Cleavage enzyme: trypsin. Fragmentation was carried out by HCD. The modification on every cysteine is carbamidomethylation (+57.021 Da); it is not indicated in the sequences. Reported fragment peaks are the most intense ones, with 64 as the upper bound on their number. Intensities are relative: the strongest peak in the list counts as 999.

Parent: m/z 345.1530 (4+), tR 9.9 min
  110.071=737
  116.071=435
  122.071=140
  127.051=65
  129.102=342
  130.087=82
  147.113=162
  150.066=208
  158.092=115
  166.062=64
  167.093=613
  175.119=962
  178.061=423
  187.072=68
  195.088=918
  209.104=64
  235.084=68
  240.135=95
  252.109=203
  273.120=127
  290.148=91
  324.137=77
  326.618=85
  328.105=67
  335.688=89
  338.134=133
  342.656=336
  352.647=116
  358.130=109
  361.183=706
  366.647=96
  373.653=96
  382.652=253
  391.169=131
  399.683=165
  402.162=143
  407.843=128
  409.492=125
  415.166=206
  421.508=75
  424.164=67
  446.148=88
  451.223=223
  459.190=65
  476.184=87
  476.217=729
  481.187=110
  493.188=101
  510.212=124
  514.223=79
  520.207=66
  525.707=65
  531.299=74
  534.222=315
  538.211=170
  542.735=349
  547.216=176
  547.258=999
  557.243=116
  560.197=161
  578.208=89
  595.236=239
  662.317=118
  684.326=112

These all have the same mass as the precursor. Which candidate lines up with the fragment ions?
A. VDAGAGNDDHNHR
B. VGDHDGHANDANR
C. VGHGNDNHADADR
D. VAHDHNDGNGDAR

Candidate C: VGHGNDNHADADR. Matching b and y ions: 1 for A, 2 for B, 8 for C and 3 for D.

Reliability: 0.99
Peak identities: 110.07 is imm H; 129.10 is a2; 158.09 is y1-NH3; 175.12 is y1; 252.11 is internal GHG; 273.12 is y2-NH3; 290.15 is y2; 342.66 is y6^2; 361.18 is y3; 391.17 is y7-NH3^2; 399.68 is y7^2; 407.84 is y11^3; 424.16 is internal HGND; 459.19 is y4-NH3; 476.22 is y4; 481.19 is internal NDNH; 514.22 is y9^2; 534.22 is y10-NH3^2; 542.74 is y10^2; 547.26 is y5; 684.33 is y6